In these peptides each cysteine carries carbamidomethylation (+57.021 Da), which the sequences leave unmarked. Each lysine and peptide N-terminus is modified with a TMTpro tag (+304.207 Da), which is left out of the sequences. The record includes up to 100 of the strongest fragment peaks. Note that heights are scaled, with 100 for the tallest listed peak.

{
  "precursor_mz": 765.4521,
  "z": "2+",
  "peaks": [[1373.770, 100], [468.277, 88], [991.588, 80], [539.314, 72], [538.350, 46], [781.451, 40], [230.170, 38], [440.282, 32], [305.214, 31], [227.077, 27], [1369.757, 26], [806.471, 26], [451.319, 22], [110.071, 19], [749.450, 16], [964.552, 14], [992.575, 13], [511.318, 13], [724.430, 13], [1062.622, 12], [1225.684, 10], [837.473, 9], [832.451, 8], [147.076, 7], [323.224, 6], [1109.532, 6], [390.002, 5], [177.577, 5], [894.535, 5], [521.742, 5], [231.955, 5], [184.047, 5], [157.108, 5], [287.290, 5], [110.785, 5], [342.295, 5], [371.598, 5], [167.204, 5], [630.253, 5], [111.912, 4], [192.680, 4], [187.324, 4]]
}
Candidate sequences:
* YAPLGWSK | 99%
Monoisotopic mass: 1528.8899 Da
Mass error: -0.2 ppm
Share of listed intensity explained: 58%
Cleavages seen: 7 of 7
From protein: Cytoplasmic dynein 1 heavy chain 1 (Dync1h1, P38650)
Location: 4194-4201
Order not shown by the fragments: none
Matched peaks:
468.277 → b1+
991.588 → y6+
539.314 → b2+
538.350 → y2+
781.451 → y4+
440.282 → a1+
305.214 → whole tag
806.471 → b5+
451.319 → y1+
749.450 → b4+
511.318 → a2+
724.430 → y3+
1062.622 → y7+
894.535 → y5+

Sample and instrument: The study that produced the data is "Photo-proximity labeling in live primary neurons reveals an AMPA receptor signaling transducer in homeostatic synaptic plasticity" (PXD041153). Sample source (organism): Rattus norvegicus. Antibody-directed photo-proximity biotinylation in live neurons, streptavidin enrichment, digestion, TMT labelling and fractionation; nanoLC C18 120 min gradient on Orbitrap Exploris 480 with FAIMS (-50/-57/-64 V), positive DDA, HCD. Recorded for this sample: material: primary neurons. The proteins underwent trypsin digestion. Analysis was carried out on Orbitrap Exploris 480. Fragment peaks have been charge-reduced to 1+ wherever their charge could be determined.